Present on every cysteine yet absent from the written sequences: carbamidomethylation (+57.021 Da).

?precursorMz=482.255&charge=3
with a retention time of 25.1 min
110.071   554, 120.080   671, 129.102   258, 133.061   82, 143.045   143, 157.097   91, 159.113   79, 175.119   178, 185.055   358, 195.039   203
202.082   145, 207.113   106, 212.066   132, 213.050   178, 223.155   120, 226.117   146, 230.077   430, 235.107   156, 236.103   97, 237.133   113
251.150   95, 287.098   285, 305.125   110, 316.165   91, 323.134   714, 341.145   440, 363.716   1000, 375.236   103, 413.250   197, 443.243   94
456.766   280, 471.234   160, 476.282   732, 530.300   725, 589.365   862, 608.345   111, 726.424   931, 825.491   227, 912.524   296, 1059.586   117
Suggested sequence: DNGVFSVHITSLR - 99%
Mods: none | Chemical formula: C63H101N19O20 | Matched intensity: 78% | Cleavages seen: 10 of 12 | Measured neutral mass: 1443.743 Da | Residues the ladder does not order: D1-N2, S11-L12
Interpreted peaks: immonium H = 110.071; immonium F = 120.080; int. GV-CO = 129.102; int. GV = 157.097; y1 = 175.119; a2 = 202.082; int. FS-CO = 207.113; b2-H2O = 212.066; b2-NH3 = 213.050; int. HI-CO = 223.155; b2 = 230.077; int. FS = 235.107; int. VH = 237.133; int. HI = 251.150; b3 = 287.098; y6(2+) = 363.716; y3 = 375.236; y7(2+) = 413.250; y8(2+) = 456.766; int. FSVH = 471.234; y4 = 476.282; y9(2+) = 530.300; y5 = 589.365; y11(2+) = 608.345; y6 = 726.424; y7 = 825.491; y8 = 912.524; y9 = 1059.586

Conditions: The peptides come from proteins digested with trypsin. Note that the instrument was Orbitrap Exploris 480.